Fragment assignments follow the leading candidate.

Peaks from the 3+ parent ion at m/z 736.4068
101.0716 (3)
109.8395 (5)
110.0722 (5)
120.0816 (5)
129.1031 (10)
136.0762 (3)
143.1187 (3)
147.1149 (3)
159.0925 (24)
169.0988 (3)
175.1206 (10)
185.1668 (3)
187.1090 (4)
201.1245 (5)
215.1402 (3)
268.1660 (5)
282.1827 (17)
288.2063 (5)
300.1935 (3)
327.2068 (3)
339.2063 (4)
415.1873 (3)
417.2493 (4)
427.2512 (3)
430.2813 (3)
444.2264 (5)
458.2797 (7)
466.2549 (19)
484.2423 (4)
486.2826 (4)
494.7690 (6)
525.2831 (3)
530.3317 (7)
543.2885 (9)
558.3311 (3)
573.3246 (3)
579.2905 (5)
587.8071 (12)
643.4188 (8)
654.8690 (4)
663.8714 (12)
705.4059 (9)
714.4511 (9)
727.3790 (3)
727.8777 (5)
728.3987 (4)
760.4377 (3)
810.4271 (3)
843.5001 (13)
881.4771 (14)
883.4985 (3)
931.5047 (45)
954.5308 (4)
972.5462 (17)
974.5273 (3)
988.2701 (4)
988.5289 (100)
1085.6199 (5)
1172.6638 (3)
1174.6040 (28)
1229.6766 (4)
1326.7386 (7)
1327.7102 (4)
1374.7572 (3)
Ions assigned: y1 +R at 175.1206; y2 +I at 288.2063; y3 +E at 417.2493; y4 +L at 530.3317; y5 +L at 643.4188; y6 +A at 714.4511; y7 +E at 843.5001; y8 +E at 972.5462; y9 +L at 1085.6199; y10 +S at 1172.6638; y11 +G at 1229.6766; y12 +P at 1326.7386; y12++ at 663.8714; b4 at 415.1873; b5 +K at 543.2885; b8 +PAV at 810.4271; b9 +A at 881.4771; y8-H2O at 954.5308; y12-H2O++ at 654.8690; internal PAV at 268.1660; internal TKP at 327.2068; internal PAVA at 339.2063; internal PGSLE at 484.2423
Proposed peptide: PDTTKPAVAPGSLEEALLEIR (confidence 0.99)
PTMs: none; Elemental formula: C97H163N25O33; Monoisotopic mass: 2206.1845 Da; Error: +6.4 ppm; Backbone bonds with an ion: 15 of 20; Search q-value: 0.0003; Source protein: Bifunctional chorismate mutase/prephenate dehydratase (C3Y92_17730, A0A4P6HPF5); Position in protein: 3-23; Precursor neutral mass: 2206.199 Da; Specificity: one end was not made by the enzyme; Order not shown by the fragments: P1-T4, P6-V8

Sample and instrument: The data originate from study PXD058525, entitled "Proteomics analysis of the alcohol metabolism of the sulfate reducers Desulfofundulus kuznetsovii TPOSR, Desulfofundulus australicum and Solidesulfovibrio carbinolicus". Experimental condition: material: cells; genotype: wild type; treatment: electron donor: methanol; dose: 20 mM; medium: sulfate basal medium with cobalt and vitamin B12; time: mid-exponential phase. Protease used: trypsin. Spectra from Orbitrap Exploris 480, fragmentation method HCD.